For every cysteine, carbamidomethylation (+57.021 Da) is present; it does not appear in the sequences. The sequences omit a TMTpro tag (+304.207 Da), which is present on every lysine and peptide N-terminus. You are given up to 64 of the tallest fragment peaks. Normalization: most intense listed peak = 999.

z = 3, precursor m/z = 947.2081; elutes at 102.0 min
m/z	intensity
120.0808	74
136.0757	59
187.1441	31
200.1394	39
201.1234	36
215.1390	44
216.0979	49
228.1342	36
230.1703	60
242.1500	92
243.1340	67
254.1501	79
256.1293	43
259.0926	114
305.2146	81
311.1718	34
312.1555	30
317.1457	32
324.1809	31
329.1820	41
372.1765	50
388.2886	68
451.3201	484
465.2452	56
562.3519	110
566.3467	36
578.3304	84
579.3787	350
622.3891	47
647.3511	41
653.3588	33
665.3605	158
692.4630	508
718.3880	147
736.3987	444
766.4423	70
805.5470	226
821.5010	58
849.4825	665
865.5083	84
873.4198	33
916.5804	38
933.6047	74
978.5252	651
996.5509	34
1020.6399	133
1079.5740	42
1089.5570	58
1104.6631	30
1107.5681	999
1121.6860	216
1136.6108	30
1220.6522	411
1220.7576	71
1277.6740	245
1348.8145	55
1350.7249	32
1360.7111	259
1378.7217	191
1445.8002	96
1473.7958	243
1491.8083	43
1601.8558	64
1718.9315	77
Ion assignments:
- y1 +K, 451.3201
- y2 +Q, 579.3787
- y3 +L, 692.4630
- y4 +I, 805.5470
- y5 +Q, 933.6047
- y6 +S, 1020.6399
- y7 +T, 1121.6860
- y8 +V, 1220.7576
- y9 +Q, 1348.8145
- b1 +C, 465.2452
- b2 +L, 578.3304
- b3 +S, 665.3605
- b4 +A, 736.3987
- b5 +L, 849.4825
- b6 +E, 978.5252
- b7 +E, 1107.5681
- b8 +L, 1220.6522
- b9 +G, 1277.6740
- b10 +T, 1378.7217
- b11 +L, 1491.8083
- b13 +QV, 1718.9315
- y2-NH3, 562.3519
- y5-NH3, 916.5804
- y7-NH3, 1104.6631
- b3-H2O, 647.3511
- b4-H2O, 718.3880
- b7-H2O, 1089.5570
- b10-H2O, 1360.7111
- b11-H2O, 1473.7958
- b12-H2O, 1601.8558
- a7, 1079.5740
- a10, 1350.7249
- int(TL-CO), 187.1441
- int(QV-CO), 200.1394
- int(LS), 201.1234
- int(TL), 215.1390
- int(SQ), 216.0979
- int(QV), 228.1342
- int(LQ), 242.1500
- int(LE), 243.1340
- int(EE), 259.0926
- int(QVT-H2O), 311.1718
- int(TSQ), 317.1457
- int(QVT), 329.1820
- int(LEE), 372.1765
- intact tag, 305.2146
Potential peptides:
1. CLSALEELGTLQVTSQILQK (prob. 99%)
Mods: only the fixed ones | Elemental formula: C112[13C]14H217N27[15N]4O39S | Calculated mass: 2838.6022 Da | Intensity explained: 89% | Bonds covered: 19 of 19 | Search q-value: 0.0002
Probable second peptide in the scan: YNALVMSAFNNDAGFVAALDK, 3+, precursor 947.17. Ions: y2 566.3467, b3 653.3588, b4 766.4423, y5 821.5010, b5 865.5083, b6 996.5509

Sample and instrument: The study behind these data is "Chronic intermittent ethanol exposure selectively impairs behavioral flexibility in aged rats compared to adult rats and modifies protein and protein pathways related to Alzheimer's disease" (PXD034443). Organism(s): Rattus norvegicus. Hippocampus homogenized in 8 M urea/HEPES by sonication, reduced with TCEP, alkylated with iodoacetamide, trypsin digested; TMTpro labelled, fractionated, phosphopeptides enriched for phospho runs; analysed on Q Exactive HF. Protein cleavage by trypsin. Tandem mass spectra were obtained on Q Exactive HF.